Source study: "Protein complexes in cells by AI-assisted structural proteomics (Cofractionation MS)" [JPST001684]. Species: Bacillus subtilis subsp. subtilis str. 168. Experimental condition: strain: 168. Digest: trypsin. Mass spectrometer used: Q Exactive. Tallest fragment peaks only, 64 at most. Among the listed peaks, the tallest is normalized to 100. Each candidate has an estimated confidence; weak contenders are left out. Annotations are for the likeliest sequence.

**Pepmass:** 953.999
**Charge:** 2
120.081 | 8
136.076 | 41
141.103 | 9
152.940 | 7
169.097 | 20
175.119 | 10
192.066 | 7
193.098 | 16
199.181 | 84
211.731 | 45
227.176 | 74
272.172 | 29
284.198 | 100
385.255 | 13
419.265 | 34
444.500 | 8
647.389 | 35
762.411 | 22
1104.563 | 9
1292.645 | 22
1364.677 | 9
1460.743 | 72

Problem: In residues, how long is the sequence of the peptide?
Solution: 17 amino acid residues.

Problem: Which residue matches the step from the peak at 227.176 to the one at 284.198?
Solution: The spacing comes out at 57.022. That corresponds to glycine (G), residue mass 57.021.

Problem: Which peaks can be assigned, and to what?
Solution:
136.076: immonium Y
141.103: int. PA-CO
169.097: int. PA
175.119: y(1)
199.181: a(2)
227.176: b(2)
272.172: y(2)
284.198: b(3)
385.255: y(3)
647.389: y(5)
762.411: y(6)
1104.563: y(9)
1292.645: y(11)
1460.743: y(13)

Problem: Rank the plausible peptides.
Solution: LLGYPASTNLDDYVLPR - 99%